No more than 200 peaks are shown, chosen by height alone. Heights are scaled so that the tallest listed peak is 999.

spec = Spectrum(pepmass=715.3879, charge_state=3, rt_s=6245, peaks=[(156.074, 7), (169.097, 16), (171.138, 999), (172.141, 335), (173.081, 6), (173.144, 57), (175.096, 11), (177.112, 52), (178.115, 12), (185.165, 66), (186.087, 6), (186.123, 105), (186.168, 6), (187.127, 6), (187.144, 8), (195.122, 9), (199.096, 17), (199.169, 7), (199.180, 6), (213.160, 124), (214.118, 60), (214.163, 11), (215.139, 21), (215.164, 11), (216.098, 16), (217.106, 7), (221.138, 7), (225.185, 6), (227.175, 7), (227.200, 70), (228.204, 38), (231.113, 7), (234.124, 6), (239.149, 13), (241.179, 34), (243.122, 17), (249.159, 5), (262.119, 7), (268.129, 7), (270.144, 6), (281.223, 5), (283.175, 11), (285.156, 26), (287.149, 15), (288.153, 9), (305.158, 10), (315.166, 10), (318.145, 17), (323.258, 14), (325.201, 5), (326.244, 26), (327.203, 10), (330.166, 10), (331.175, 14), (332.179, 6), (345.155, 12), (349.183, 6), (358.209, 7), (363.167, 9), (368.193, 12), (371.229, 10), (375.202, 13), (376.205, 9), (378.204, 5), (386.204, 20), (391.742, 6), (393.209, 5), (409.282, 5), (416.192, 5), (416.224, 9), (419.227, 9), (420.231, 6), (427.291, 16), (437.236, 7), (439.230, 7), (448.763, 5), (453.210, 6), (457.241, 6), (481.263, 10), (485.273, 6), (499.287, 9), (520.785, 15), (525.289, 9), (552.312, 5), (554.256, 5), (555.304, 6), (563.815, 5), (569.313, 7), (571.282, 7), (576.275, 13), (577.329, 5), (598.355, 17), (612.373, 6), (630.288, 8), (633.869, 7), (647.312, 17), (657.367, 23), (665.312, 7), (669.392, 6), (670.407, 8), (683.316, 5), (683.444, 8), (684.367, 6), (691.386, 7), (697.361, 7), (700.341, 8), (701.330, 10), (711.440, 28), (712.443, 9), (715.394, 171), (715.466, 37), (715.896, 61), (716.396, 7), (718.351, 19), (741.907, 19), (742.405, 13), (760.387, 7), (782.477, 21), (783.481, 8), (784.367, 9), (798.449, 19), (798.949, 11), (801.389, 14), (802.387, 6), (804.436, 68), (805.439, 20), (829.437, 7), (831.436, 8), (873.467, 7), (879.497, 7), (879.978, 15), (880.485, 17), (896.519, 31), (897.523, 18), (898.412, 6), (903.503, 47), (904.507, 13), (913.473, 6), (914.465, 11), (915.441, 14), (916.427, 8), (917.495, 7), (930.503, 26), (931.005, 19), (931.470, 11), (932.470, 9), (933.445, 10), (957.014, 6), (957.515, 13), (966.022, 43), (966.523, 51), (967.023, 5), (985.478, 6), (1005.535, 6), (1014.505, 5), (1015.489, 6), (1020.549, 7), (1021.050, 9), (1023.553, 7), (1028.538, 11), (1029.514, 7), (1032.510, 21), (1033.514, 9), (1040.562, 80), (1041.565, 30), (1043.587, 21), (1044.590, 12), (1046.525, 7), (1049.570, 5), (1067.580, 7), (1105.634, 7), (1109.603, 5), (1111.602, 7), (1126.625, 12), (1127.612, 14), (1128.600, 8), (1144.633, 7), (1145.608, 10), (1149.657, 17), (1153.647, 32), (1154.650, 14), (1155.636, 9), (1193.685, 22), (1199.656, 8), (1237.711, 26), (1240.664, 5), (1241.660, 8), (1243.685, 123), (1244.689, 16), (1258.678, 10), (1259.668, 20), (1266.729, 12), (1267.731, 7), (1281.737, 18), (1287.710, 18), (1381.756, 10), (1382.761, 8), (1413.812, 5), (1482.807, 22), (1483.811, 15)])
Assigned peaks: 416.224 = y4 | 657.367 = y7 +GAI | 804.436 = y8 +F | 903.503 = y9 +V | 1040.562 = y10 +H | 520.785 = y10^2 | 1153.647 = y11 +L | 577.329 = y11^2 | 1266.729 = y12 +L | 633.869 = y12^2 | 1381.756 = y13 +D | 691.386 = y13^2 | 1482.807 = y14 +T | 741.907 = y14^2 | 798.449 = y15^2 +I | 879.978 = y16^2 +Y | 930.503 = y17^2 +T | 966.022 = y18^2 +A | 214.118 = b2 +NV | 285.156 = b3 +A | 386.204 = b4 +T | 1241.660 = b11 | 957.014 = y18-H2O^2 | 957.515 = y18-NH3^2 | 268.129 = b3-NH3 | 368.193 = b4-H2O | 186.123 = a2 | 358.209 = a4 | 330.166 = int ITD | 375.202 = int VFGA | 378.204 = int TYI | 187.127 = a2 isotope | 742.405 = y14^2 isotope | 798.949 = y15^2 isotope | 805.439 = y8 isotope | 880.485 = y16^2 isotope | 904.507 = y9 isotope | 931.005 = y17^2 isotope | 966.523 = y18^2 isotope | 967.023 = y18^2 2nd isotope | 1041.565 = y10 isotope | 1154.650 = y11 isotope | 1267.731 = y12 isotope | 1382.761 = y13 isotope | 1483.811 = y14 isotope
Plausible peptides:
1) NVATYITDLLHVFGAISGPR [confident]
Precursor error: -0.3 ppm
Cleavages seen: 13 of 19
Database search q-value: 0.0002
Protein: Cysteine--tRNA ligase, cytoplasmic (CysRS, Q7KN90)
Location: 537-556
Taxon: Drosophila melanogaster
Measured neutral mass: 2143.142 Da
Order not fixed by the main ion series: N1-V2, G14-I16, S17-R20

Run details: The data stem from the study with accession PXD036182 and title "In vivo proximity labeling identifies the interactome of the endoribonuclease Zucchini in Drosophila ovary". The analysed material came from Drosophila melanogaster. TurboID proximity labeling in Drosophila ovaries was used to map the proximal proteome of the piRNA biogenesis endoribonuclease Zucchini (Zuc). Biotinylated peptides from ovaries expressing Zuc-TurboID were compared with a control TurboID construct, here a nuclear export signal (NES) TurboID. Experimental condition: material: ovary; extract: streptavidin-enriched biotinylated peptides. The peptides come from proteins digested with trypsin. The mass spectrometer used was Orbitrap Eclipse, with HCD as the fragmentation method.